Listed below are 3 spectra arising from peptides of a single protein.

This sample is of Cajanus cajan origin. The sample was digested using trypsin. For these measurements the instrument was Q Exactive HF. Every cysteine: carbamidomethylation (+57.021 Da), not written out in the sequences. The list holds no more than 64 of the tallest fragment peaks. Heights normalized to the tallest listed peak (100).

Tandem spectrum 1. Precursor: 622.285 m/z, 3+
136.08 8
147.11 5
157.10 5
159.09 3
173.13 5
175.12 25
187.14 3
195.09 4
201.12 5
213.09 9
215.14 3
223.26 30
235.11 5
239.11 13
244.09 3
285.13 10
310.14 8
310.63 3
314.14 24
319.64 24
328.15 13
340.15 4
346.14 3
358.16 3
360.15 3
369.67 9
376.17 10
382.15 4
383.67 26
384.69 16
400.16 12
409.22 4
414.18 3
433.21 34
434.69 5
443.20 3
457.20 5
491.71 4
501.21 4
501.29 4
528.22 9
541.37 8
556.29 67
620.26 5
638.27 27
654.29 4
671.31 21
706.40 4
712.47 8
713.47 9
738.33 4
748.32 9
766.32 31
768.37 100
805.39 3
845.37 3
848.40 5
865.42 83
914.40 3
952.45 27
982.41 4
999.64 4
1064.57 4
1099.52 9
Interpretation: HTHFDQFSPPDFYAR
Posterior probability: 99%
Close rivals: n/a
Annotation:
136.08 8 Y immonium
147.11 5 none
157.10 5 none
159.09 3 none
173.13 5 none
175.12 25 y1
187.14 3 none
195.09 4 none
201.12 5 none
213.09 9 int(PD)
215.14 3 none
223.26 30 none
235.11 5 int(FS)
239.11 13 b2
244.09 3 int(DQ)
285.13 10 int(HF)
310.14 8 int(PPD)
310.63 3 b5-H2O^2+
314.14 24 none
319.64 24 b5^2+
328.15 13 none
340.15 4 none
346.14 3 none
358.16 3 b3-H2O
360.15 3 int(PDF)
369.67 9 none
376.17 10 b3
382.15 4 none
383.67 26 b6^2+
384.69 16 y6^2+
400.16 12 int(HFD)
409.22 4 y3
414.18 3 none
433.21 34 y7^2+
434.69 5 none
443.20 3 none
457.20 5 b7^2+
491.71 4 b8-H2O^2+
501.21 4 int(THFD)
501.29 4 none
528.22 9 int(HFDQ)
541.37 8 none
556.29 67 y4
620.26 5 b5-H2O
638.27 27 b5
654.29 4 y5-NH3
671.31 21 y5
706.40 4 none
712.47 8 none
713.47 9 none
738.33 4 a6
748.32 9 b6-H2O
766.32 31 b6
768.37 100 y6
805.39 3 none
845.37 3 none
848.40 5 y7-NH3
865.42 83 y7
914.40 3 none
952.45 27 y8
982.41 4 b8-H2O
999.64 4 none
1064.57 4 none
1099.52 9 y9

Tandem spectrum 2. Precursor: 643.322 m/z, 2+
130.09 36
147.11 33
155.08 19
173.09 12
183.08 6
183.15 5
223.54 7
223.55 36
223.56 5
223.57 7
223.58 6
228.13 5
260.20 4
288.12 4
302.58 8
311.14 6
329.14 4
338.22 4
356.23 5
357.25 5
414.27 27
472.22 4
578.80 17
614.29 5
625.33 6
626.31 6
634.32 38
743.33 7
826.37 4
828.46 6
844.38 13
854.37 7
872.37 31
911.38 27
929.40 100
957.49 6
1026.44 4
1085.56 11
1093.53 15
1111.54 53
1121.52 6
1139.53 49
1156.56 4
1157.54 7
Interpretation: EAQEREEGPLK
Posterior probability: 99%
Close rivals: n/a
Annotation:
130.09 36 y1-NH3
147.11 33 y1
155.08 19 int(GP)
173.09 12 a2
183.08 6 b2-H2O
183.15 5 none
223.54 7 none
223.55 36 none
223.56 5 none
223.57 7 none
223.58 6 none
228.13 5 none
260.20 4 y2
288.12 4 none
302.58 8 none
311.14 6 b3-H2O
329.14 4 b3
338.22 4 none
356.23 5 none
357.25 5 y3
414.27 27 y4
472.22 4 int(REEG)
578.80 17 y10^2+
614.29 5 b5
625.33 6 none
626.31 6 none
634.32 38 prec-H2O^2+
743.33 7 b6
826.37 4 none
828.46 6 y7
844.38 13 a7
854.37 7 b7-H2O
872.37 31 b7
911.38 27 b8-H2O
929.40 100 b8
957.49 6 y8
1026.44 4 b9
1085.56 11 y9
1093.53 15 none
1111.54 53 a10
1121.52 6 b10-H2O
1139.53 49 b10
1156.56 4 none
1157.54 7 none

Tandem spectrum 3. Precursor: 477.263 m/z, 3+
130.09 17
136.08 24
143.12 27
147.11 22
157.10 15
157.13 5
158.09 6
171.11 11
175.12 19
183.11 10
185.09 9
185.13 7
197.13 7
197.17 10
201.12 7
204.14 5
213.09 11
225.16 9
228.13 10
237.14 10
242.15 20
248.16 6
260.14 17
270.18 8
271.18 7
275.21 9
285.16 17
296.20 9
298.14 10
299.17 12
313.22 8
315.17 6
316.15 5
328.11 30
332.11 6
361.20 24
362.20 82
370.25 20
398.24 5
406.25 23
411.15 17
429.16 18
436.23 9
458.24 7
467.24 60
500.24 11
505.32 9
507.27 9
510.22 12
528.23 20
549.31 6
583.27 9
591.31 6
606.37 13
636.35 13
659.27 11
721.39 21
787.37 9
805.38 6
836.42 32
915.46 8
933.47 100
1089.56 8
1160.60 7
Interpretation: VGIAGVPDDTVMKK
Posterior probability: 99%
Close rivals: n/a
Annotation:
130.09 17 y1-NH3
136.08 24 none
143.12 27 none
147.11 22 y1
157.10 15 b2
157.13 5 none
158.09 6 none
171.11 11 none
175.12 19 none
183.11 10 none
185.09 9 none
185.13 7 none
197.13 7 none
197.17 10 none
201.12 7 none
204.14 5 none
213.09 11 none
225.16 9 none
228.13 10 int(AGV)
237.14 10 none
242.15 20 int(GIA)
248.16 6 none
260.14 17 none
270.18 8 b3
271.18 7 none
275.21 9 y2
285.16 17 none
296.20 9 none
298.14 10 int(DTV-H2O)
299.17 12 int(GIAG)
313.22 8 none
315.17 6 none
316.15 5 int(DTV)
328.11 30 int(PDD)
332.11 6 int(DDT)
361.20 24 y6^2+
362.20 82 none
370.25 20 a5
398.24 5 b5
406.25 23 y3
411.15 17 none
429.16 18 int(PDDT)
436.23 9 none
458.24 7 y8-H2O^2+
467.24 60 y8^2+
500.24 11 none
505.32 9 y4
507.27 9 none
510.22 12 none
528.23 20 int(PDDTV)
549.31 6 none
583.27 9 none
591.31 6 none
606.37 13 y5
636.35 13 none
659.27 11 int(PDDTVM)
721.39 21 y6
787.37 9 none
805.38 6 none
836.42 32 y7
915.46 8 y8-H2O
933.47 100 y8
1089.56 8 y10
1160.60 7 y11

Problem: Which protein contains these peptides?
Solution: Phosphoinositide phospholipase C (KK1_020083, A0A151U975).

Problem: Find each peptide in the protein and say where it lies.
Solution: EAQEREEGPLK (791-801), HTHFDQFSPPDFYAR (1009-1023), VGIAGVPDDTVMKK (1024-1037).

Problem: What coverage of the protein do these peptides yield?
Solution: Out of 1120 residues, 40; that is 4%.